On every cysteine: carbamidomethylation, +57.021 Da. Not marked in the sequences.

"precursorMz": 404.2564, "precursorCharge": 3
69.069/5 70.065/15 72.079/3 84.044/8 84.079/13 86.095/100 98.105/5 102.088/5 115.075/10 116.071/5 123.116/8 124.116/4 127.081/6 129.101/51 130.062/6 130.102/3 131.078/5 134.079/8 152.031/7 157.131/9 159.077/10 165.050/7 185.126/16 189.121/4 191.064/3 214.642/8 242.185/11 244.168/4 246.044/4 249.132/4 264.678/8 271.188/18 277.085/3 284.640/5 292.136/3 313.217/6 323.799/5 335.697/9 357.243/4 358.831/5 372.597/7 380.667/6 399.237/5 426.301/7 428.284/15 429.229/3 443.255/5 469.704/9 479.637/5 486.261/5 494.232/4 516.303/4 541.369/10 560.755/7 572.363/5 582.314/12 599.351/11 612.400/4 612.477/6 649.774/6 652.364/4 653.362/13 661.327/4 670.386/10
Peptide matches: {"SAK(+43.01)VGLALALKP": 0.70, "(+43.01)-SAKVGLALALKP": 0.05}
Measured neutral mass: 1209.747 Da
Peak labels, assuming the first: 70.07 (imm(P)), 72.08 (imm(V)), 84.08 (imm(K-NH3)), 86.10 (imm(L/I)), 116.07 (y1+), 159.08 (b2+), 185.13 (int LA), 242.19 (int LK), 244.17 (y2+), 271.19 (y5++), 335.70 (b7++), 357.24 (y3+), 428.28 (y4+), 486.26 (b5+), 541.37 (y5+), 582.31 (b6-NH3+), 599.35 (b6+), 612.40 (y6+), 653.36 (b7-NH3+), 670.39 (b7+)

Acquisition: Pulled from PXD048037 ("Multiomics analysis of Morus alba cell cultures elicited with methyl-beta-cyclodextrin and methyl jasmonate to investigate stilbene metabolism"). Species sampled: Morus alba. The sample: material: suspension culture cells; extract: total protein, phenol extraction, tryptic digest. The digestion used trypsin. Fragmentation by CID; spectra measured on 6550 iFunnel Q-TOF LC/MS.